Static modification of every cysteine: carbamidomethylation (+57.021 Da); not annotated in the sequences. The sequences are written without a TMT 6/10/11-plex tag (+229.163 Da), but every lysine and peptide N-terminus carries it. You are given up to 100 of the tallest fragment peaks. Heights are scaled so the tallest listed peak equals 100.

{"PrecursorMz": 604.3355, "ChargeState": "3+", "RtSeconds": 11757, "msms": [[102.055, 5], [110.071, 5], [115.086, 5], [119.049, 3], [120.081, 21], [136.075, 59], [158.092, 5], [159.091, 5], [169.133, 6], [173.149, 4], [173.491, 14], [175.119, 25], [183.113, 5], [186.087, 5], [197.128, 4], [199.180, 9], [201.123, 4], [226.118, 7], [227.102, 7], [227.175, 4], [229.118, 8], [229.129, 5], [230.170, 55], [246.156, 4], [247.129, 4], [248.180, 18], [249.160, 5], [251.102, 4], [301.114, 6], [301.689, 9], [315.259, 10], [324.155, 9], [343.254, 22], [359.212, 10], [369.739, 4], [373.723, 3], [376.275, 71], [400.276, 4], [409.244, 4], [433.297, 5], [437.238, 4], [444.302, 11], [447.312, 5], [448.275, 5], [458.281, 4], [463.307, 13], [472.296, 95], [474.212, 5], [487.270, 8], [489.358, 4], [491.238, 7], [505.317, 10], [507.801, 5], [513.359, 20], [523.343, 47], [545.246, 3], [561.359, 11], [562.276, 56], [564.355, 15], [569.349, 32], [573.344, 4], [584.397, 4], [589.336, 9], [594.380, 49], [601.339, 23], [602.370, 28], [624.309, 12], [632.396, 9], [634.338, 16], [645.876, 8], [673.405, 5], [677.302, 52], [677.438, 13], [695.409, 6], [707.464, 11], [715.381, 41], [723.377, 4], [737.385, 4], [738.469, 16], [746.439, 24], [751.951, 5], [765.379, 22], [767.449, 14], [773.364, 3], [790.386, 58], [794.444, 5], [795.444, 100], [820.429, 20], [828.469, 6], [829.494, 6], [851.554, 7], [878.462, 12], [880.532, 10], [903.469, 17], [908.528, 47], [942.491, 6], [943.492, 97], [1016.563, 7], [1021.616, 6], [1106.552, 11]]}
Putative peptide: LEPPELILDANMAR
Assignment confidence: 0.99
Other possibilities: -
Modified residues: only the fixed ones
Molecular formula: C77[13C]4H136N19[15N]O24S
Error: -0.8 ppm
Explained intensity: 42%
Cleavages seen: 11 of 13
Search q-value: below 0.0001
Observed mass: 1809.985 Da
Fragment assignments: 175.119 y1 +R | 246.156 y2 +A | 491.238 y4 +NM | 562.276 y5 +A | 677.302 y6 +D | 790.386 y7 +L | 903.469 y8 +I | 1016.563 y9 +L | 343.254 b1 +L | 472.296 b2 +E | 569.349 b3 +P | 795.444 b5 +PE | 908.528 b6 +L | 1021.616 b7 +I | 158.092 y1-NH3 | 229.129 y2-NH3 | 474.212 y4-NH3 | 545.246 y5-NH3 | 773.364 y7-NH3 | 315.259 a1 | 444.302 a2 | 767.449 a5 | 880.532 a6 | 301.114 DAN internal | 324.155 EPP internal | 437.238 PPEL internal | 102.055 imm E | 230.170 whole tag
Probable co-eluting peptide: ELENLDYLAFK/3 at m/z 605.01, with 376.275 y1 | 523.343 y2 | 594.380 y3 | 601.339 b3 | 707.464 y4 | 715.381 b4 | 828.469 b5 | 943.492 b6 | 1106.552 b7

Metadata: The sample was sourced from Sus scrofa domesticus. The sample: strain: Large White; material: myocardial tissue. Cleavage enzyme: trypsin. Recorded with HCD fragmentation (instrument: Orbitrap Fusion).